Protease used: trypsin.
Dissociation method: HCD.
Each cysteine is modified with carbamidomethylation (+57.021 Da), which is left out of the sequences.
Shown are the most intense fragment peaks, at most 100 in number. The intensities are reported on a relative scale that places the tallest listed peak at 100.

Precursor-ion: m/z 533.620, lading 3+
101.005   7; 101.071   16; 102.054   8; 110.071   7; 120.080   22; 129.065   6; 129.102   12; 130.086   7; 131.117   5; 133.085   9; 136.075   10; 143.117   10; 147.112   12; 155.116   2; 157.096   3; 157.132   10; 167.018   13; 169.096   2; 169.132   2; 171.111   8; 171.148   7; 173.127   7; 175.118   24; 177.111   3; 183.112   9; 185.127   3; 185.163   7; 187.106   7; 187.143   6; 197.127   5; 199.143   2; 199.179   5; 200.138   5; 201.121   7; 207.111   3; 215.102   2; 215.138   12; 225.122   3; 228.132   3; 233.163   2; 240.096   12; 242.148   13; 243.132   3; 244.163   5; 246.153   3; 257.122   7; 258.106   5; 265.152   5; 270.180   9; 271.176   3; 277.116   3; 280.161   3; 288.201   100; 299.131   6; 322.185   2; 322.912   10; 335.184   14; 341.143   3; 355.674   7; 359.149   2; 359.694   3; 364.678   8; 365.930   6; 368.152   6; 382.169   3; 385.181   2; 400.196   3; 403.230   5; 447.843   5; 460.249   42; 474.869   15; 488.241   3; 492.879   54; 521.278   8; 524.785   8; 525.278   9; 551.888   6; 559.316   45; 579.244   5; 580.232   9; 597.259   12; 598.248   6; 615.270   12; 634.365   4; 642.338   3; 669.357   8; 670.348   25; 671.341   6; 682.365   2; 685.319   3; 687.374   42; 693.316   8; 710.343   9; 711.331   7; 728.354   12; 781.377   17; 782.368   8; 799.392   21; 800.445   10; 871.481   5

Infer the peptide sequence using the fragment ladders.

At charge 3+, a precursor m/z of 533.620 gives a neutral mass of 1597.838 Da.

Beginning at water plus a proton (19.018), read the y ions from the C-terminus:
y1 175.118: +156.100 = R
y2 288.201: +113.083 = L/I
y3 403.230: +115.029 = D
y4 460.249: +57.019 = G
y5 559.316: +99.067 = V
y6 687.374: +128.058 = Q
From: last y ion; to: whole peptide (MH+); difference: 911.47 = a gap (residues unknown)

b series, reading in from the N-terminus, initial value a proton (1.007):
b2 257.122: +256.115 = tentatively Q + Q
b3 385.181: +128.059 = Q
b5 615.270: +230.089 = a gap that may be E + T, or M + V (this step gives no order)
b6 728.354: +113.084 = L/I
b7 799.392: +71.038 = A

Between the cleavages of b 799.392 and y 687.374, by the precursor mass: 113.09 = L/I

These steps get as far as {256.115}Q{230.089}LALQVGDLR, leaving the gaps open. Read L as L or I.

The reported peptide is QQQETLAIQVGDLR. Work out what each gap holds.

256.115 = QQ (calculated 256.117)
230.089 = ET (calculated 230.090)
Whole peptide: calculated 1597.842 Da, measured 1597.838.

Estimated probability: 99%
Peak assignments: {"288.20": "y2", "559.32": "y5", "687.37": "y6", "460.25": "y4", "670.35": "y6-NH3", "175.12": "y1", "799.39": "b7", "781.38": "b7-H2O", "101.07": "a1", "335.18": "y6-H2O^2", "242.15": "int IQ", "615.27": "b5", "215.14": "int TL", "728.35": "b6", "597.26": "b5-H2O", "129.10": "int VG-CO", "240.10": "b2-NH3", "157.13": "int LA-CO", "710.34": "b6-H2O", "782.37": "b7-NH3", "102.05": "immonium E", "711.33": "b6-NH3", "257.12": "b2", "187.14": "int TL-CO", "368.15": "b3-NH3", "598.25": "b5-NH3", "403.23": "y3", "258.11": "int QE", "200.14": "int QV-CO", "197.13": "int TL-H2O", "271.18": "y2-NH3", "157.10": "int VG", "228.13": "int QV", "280.16": "y5^2", "185.13": "int LA", "385.18": "b3"}